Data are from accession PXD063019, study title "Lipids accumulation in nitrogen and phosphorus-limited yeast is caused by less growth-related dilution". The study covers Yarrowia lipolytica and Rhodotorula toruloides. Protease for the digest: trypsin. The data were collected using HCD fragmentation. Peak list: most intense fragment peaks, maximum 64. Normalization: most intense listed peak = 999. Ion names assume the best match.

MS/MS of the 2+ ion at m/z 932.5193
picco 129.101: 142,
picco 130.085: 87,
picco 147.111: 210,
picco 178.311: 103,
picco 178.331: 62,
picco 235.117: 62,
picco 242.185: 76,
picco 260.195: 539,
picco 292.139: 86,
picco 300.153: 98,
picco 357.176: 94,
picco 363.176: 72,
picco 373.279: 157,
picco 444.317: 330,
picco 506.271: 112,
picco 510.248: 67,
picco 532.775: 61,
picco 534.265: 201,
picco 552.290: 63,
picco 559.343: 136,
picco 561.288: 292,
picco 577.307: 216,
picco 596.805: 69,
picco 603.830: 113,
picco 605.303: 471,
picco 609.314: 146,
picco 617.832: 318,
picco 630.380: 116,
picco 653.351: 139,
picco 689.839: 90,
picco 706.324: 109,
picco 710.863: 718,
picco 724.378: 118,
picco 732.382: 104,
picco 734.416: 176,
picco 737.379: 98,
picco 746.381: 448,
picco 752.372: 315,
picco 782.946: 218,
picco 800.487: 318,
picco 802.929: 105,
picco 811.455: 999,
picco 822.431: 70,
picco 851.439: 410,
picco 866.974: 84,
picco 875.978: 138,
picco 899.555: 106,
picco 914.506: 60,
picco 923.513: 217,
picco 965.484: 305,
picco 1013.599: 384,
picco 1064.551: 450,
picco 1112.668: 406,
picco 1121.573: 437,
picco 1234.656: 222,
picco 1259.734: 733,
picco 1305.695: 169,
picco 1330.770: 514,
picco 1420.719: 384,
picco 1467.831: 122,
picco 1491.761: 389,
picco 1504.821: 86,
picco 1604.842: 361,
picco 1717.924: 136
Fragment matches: y1 +K (147.111); y2 +L (260.195); y3 +I (373.279); y4 +A (444.317); y5 +D (559.343); y6 +A (630.380); y8 +GL (800.487); y9 +V (899.555); y10 +N (1013.599); y11 +V (1112.668); y12 +F (1259.734); y13 +A (1330.770); y14 +H (1467.831); y14++ (734.416); y15++ +P (782.946); y16++ +G (811.455); y17++ +E (875.978); b3 +LEG (300.153); b5 +PH (534.265); b6 +A (605.303); b7 +F (752.372); b8 +V (851.439); b9 +N (965.484); b10 +V (1064.551); b10++ (532.775); b11 +G (1121.573); b11++ (561.288); b12 +L (1234.656); b12++ (617.832); b13 +A (1305.695); b13++ (653.351); b14 +D (1420.719); b14++ (710.863); b15 +A (1491.761); b15++ (746.381); b16 +I (1604.842); b16++ (802.929); b17 +L (1717.924); y1-H2O (129.101); y1-NH3 (130.085); y2-H2O (242.185); y17-H2O++ (866.974); b12-NH3++ (609.314); b15-H2O++ (737.379); a5 (506.271); a6 (577.307); a7 (724.378); p-H2O++ (923.513); internal-PH (235.117); internal-GPH (292.139); internal-GLAD (357.176); internal-GPHA (363.176); internal-PHAFV (552.290)
Ranked matches:
#1 LEGPHAFVNVGLADAILK (confidence 0.99)
PTMs: none | Molecular formula: C86H138N22O24 | Calculated mass: 1863.0254 Da | Matched intensity: 94% | Cleavages seen: 17 of 17 | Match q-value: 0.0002 | Order not fixed by the main ion series: none